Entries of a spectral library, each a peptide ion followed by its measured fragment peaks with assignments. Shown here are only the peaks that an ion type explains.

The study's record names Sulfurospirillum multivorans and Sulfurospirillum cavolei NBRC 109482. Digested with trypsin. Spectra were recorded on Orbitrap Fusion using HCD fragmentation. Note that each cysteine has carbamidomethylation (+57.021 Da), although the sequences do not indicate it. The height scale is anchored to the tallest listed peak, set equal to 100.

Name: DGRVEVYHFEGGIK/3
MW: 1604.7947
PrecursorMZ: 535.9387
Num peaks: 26
110.071 27 immonium H
129.102 55 y1-H2O
130.086 57 y1-NH3
136.076 51 immonium Y
147.113 62 y1
374.240 20 y4
391.162 10 int FEGG
394.209 40 y7²⁺
475.741 8 y8²⁺
478.734 58 b8²⁺
497.597 26 y13³⁺
503.283 24 y5
530.269 7 prec-NH3³⁺
552.268 20 b9²⁺
557.269 37 b5
616.790 28 b10²⁺
628.343 8 a6
645.301 26 b11²⁺
650.352 77 y6
656.337 57 b6
673.811 86 b12²⁺
730.354 8 b13²⁺
787.411 31 y7
791.407 22 a7
819.401 100 b7
956.460 18 b8
Confidence: confident

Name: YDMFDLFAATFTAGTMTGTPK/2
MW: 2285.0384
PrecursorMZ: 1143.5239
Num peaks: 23
120.081 22 immonium F
129.102 34 y1-H2O
136.076 94 immonium Y
147.113 22 y1
244.165 38 y2
279.097 37 b2
376.186 22 int FDL
394.143 37 int DMF
402.235 30 y4
410.138 21 b3
503.282 20 y5
634.323 16 y6
672.233 40 b5
785.318 22 b6
792.393 52 y8
863.432 38 y9
964.478 45 y10
1111.549 54 y11
1212.595 86 y12
1283.631 88 y13
1336.656 17 y14-H2O
1354.667 100 y14
1501.735 64 y15
Confidence: confident